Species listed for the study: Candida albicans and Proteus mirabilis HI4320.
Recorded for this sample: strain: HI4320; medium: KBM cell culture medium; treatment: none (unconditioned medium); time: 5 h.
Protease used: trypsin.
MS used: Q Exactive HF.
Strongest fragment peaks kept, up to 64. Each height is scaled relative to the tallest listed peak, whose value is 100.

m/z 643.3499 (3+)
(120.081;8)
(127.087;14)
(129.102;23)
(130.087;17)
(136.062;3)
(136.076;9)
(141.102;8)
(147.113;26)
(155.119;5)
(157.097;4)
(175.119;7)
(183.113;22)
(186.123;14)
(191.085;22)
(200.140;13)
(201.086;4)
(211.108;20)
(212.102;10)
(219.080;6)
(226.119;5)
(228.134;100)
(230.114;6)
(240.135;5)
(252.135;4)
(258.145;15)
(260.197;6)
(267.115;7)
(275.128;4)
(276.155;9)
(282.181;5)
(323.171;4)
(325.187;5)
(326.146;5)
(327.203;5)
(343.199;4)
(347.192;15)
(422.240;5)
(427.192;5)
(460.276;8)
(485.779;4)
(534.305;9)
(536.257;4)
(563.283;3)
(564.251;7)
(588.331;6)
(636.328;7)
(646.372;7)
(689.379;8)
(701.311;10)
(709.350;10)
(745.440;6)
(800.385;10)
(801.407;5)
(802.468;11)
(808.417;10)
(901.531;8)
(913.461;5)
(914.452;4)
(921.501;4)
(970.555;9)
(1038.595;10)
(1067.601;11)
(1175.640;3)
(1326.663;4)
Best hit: INVPNNTHHVLTQLAEK, confident
Mods: none; Elemental formula: C84H138N26O26; Mass error: +0.2 ppm; Share of listed intensity explained: 56%; Backbone bonds with an ion: 12 of 16; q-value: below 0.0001; Protein: Haloacid dehalogenase-like hydrolase (PMI3339, B4F1Y0); Location: 112-128; Precursor neutral mass: 1927.028 Da; Stretches of unproven order: I1-N2, P4-T7
Peak labels:
147.113  y1
276.155  y2
347.192  y3
460.276  y4
588.331  y5
689.379  y6
802.468  y7
901.531  y8
1038.595  y9
1175.640  y10
228.134  b2
327.203  b3
129.102  y1-18
130.087  y1-17
258.145  y2-18
211.108  b2-17
200.140  a2
201.086  internal AE
212.102  internal PN
230.114  internal TQ
325.187  internal LTQ-18
326.146  internal PNN
343.199  internal LTQ
427.192  internal PNNT
564.251  internal PNNTH
701.311  internal PNNTHH
Likely co-fragmented peptide: M(+15.99)APPQVSAEVLK, charge 2, m/z 643.34; its peaks: b2 219.080, y2 260.197, y6 646.372, y7 745.440, y9 970.555, y10 1067.601